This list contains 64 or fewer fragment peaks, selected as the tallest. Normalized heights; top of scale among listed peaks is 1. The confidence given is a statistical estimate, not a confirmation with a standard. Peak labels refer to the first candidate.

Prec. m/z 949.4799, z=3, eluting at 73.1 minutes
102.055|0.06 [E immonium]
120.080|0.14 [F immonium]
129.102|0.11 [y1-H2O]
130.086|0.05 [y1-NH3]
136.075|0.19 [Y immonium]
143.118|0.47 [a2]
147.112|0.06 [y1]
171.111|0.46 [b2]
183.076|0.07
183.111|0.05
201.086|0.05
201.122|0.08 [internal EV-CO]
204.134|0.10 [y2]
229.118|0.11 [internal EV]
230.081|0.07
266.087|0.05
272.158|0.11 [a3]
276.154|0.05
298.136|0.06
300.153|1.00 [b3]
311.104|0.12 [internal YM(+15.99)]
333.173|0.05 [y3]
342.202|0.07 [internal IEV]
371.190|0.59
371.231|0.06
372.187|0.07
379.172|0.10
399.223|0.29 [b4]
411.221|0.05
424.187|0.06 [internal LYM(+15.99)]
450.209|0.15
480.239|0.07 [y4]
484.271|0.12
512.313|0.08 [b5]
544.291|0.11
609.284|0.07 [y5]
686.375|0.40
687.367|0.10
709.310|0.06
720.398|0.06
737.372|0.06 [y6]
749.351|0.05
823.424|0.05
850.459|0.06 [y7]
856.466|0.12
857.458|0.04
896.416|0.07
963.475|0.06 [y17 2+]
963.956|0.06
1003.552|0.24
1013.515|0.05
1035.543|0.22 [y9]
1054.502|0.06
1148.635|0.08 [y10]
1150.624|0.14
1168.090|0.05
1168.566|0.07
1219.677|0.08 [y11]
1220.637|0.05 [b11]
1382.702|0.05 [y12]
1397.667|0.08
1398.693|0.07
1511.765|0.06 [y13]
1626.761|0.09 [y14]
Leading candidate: GIEVLYM(+15.99)VDAIDEYAIGQLKEFEGK, 0.99
Modified residues: oxidation on M7
Formula: C129H200N28O42S
Calculated monoisotopic mass: 2845.4096 Da
Mass error: +2.9 ppm
Intensity explained: 57%
Bonds covered: 18 of 24
Measured neutral mass: 2845.418 Da
Stretches of unproven order: G1-I2, Y6-V8, D9-I11, G17-Q18

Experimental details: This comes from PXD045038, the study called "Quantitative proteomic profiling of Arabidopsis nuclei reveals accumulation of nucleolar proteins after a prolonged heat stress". Sample: Arabidopsis thaliana. Sample details: strain: Col-0; material: seedling nuclei; time: 15-day-old seedlings; medium: MS medium with 1% sucrose; extract: nuclear protein extract. Proteolysis: trypsin. Acquisition was done on Q Exactive Plus.